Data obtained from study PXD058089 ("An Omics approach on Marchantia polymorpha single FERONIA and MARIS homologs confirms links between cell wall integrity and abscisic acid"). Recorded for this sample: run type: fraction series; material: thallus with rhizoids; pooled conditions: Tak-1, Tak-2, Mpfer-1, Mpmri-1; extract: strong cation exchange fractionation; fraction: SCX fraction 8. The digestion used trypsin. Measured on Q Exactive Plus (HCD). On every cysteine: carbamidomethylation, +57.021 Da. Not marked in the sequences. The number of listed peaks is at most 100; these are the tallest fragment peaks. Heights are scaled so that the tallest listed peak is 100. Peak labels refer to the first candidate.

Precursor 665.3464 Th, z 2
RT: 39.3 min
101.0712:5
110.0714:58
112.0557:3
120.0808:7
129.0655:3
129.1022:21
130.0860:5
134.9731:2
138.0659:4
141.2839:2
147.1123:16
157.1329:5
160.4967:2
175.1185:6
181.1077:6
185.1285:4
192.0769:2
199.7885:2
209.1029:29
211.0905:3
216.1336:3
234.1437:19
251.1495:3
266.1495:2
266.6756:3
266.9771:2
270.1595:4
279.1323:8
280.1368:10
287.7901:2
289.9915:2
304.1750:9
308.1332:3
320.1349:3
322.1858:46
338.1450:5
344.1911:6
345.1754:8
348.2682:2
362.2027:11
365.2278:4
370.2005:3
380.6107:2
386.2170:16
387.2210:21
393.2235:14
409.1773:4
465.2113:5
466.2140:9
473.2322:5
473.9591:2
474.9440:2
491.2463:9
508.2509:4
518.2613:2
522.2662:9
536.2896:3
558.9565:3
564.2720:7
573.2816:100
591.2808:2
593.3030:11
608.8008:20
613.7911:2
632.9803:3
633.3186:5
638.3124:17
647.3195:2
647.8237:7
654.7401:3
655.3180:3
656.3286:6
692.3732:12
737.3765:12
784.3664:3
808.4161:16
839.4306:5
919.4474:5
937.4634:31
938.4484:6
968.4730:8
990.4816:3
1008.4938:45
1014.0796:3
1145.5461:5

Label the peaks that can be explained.
147.1123 is y1 +K; 234.1437 is y2 +S; 362.2027 is y3 +Q; 491.2463 is y4 +E; 638.3124 is y5 +F; 737.3765 is y6 +V; 808.4161 is y7 +A; 937.4634 is y8 +E; 1008.4938 is y9 +A; 1145.5461 is y10 +H; 573.2816 is y10^2; 608.8008 is y11^2 +A; 185.1285 is b2 +LA; 322.1858 is b3 +H; 393.2235 is b4 +A; 522.2662 is b5 +E; 593.3030 is b6 +A; 692.3732 is b7 +V; 839.4306 is b8 +F; 968.4730 is b9 +E; 129.1022 is y1-H2O; 130.0860 is y1-NH3; 216.1336 is y2-H2O; 344.1911 is y3-H2O; 345.1754 is y3-NH3; 473.2322 is y4-H2O; 919.4474 is y8-H2O; 990.4816 is y9-H2O; 564.2720 is y10-H2O^2; 304.1750 is b3-H2O; 157.1329 is a2; 365.2278 is a4; 656.3286 is precursor-H2O^2; 181.1077 is internal AH-CO; 209.1029 is internal AH; 320.1349 is internal HAE-H2O; 338.1450 is internal HAE; 101.0712 is imm. Q; 110.0714 is imm. H; 120.0808 is imm. F

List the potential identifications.
LAHAEAVFEQSK
Match probability: 99%